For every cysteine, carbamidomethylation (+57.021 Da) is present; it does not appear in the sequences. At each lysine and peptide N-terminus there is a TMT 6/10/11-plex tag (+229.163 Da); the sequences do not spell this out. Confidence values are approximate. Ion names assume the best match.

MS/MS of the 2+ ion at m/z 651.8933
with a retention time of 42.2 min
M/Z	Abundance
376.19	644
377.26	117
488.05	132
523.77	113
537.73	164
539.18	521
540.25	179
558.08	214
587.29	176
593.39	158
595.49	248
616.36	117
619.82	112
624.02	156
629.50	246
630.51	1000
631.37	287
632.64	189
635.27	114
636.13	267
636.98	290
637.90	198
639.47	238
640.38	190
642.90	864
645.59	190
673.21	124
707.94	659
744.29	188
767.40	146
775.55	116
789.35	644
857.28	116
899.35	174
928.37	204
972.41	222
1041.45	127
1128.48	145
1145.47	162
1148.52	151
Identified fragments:
b3	630.51
b3 M+1	631.37
precursor-H2O^2	642.90
y6	673.21
b4	744.29
b5	857.28
b6	928.37
y8	972.41
b7	1041.45
b8	1128.48
Sequences that fit:
1) TWLNIALSR (99%)
Modified residues: only the fixed ones
Share of listed intensity explained: 32%
Protein's organism: Homo sapiens

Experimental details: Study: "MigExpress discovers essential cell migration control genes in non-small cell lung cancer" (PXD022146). Sample organism: Homo sapiens. Urea lysis, in-solution tryptic digestion, SepPAK cleanup, TMT10plex labelling, trimodal mixed-mode fractionation into 32 fractions; DDA multi-notch MS3 on Orbitrap Fusion Lumos, 1 h gradient per fraction. The sample: material: cultured cells (cell lysate); medium: RPMI with 10% FBS. Enzyme: trypsin. Fragment spectra were generated by CID and measured on Orbitrap Fusion Lumos. MS2 resolution: low (0.5 m/z tolerance).